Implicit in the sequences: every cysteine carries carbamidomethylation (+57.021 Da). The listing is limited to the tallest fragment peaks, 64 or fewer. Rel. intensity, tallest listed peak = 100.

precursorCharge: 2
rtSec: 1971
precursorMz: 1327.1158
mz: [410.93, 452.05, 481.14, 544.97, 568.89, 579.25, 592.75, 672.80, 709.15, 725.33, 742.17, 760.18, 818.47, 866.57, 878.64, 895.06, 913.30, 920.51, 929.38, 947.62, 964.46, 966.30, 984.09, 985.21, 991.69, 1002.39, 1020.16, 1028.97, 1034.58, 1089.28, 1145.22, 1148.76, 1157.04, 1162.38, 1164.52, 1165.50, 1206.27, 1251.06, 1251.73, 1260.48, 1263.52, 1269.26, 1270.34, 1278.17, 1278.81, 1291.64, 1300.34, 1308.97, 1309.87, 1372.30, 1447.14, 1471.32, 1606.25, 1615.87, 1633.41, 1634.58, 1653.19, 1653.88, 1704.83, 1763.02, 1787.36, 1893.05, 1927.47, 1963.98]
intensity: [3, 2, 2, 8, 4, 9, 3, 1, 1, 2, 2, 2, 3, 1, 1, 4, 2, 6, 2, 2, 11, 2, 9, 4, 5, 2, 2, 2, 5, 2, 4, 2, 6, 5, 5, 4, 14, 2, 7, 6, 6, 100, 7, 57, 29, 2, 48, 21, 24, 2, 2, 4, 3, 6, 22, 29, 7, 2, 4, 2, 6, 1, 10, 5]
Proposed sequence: ELSQESSSTAPGSEVTVKQEPAS[Phospho]PK - very likely
Calculated mass: 2652.2168 Da
Mass error: +0.1 ppm
Protein's organism: Mus musculus
Measured neutral mass: 2652.217 Da
Peak identities: 579.25 -> y5; 866.57 -> y8-H3PO4; 964.46 -> y8; 1002.39 -> b10-H2O; 1164.52 -> y10; 1206.27 -> y23^2+; 1263.52 -> y11; 1278.17 -> precursor-H3PO4^2+; 1615.87 -> y15-H2O; 1704.83 -> y16

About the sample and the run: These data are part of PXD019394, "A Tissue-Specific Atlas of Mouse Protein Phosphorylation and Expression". The biological source of the sample is Mus musculus. Recorded for this sample: run type: fraction series; material: testis; extract: phosphopeptides, SCX-IMAC enrichment; fraction: 7. Proteins were cut into peptides with trypsin. For these measurements the instrument was LTQ Orbitrap and fragmentation was done by CID. Fragments were measured at unit resolution, so match them within 0.5 m/z.